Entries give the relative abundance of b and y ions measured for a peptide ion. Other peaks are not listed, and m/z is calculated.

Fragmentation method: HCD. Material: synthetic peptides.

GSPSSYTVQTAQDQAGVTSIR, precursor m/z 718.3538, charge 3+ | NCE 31
145.061	9	b2
175.119	100	y1
242.114	3	b3
288.203	10	y2
375.235	15	y3
416.178	15	b5
476.283	34	y4
575.351	9	y5
623.823	5	y12^2
632.373	81	y6
680.289	3	b7
703.410	46	y7
737.386	8	y14^2
831.468	35	y8
869.442	17	y16^2
907.416	1	b9
912.958	5	y17^2
946.495	19	y9
1008.463	3	b10
1074.554	2	y10
1207.559	8	b12
1246.639	3	y12
1374.697	7	y13

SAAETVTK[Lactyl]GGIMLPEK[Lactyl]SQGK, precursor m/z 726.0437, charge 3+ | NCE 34
147.113	7	y1
159.076	10	b2
204.134	5	y2
230.114	7	b3
332.193	4	y3
359.156	3	b4
419.225	11	y4
423.222	32	y7^2
460.204	3	b5
479.764	3	y8^2
487.743	2	b10^2
544.285	1	b11^2
559.272	5	b6
619.341	14	y5
660.320	2	b7
666.347	2	b13^2
748.384	8	y6
809.429	4	y14^2
845.436	100	y7
860.436	2	b8
917.457	2	b9
958.520	17	y8
974.479	11	b10
1087.563	5	b11
1089.561	13	y9
1218.604	1	b12
1316.688	5	y12

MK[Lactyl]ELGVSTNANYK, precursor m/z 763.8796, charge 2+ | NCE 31
147.113	37	y1
310.176	9	y2
332.164	75	b2
409.210	1	b7^2
424.219	29	y3
459.734	2	b8^2
461.206	100	b3
495.256	27	y4
552.274	3	b10^2
574.291	13	b4
598.301	12	y11^2
609.295	9	b11^2
609.299	9	y5
631.312	14	b5
710.347	15	y6
730.380	4	b6
797.379	50	y7
896.447	17	y8
953.469	81	y9
1066.553	60	y10
1195.595	30	y11
1395.711	1	y12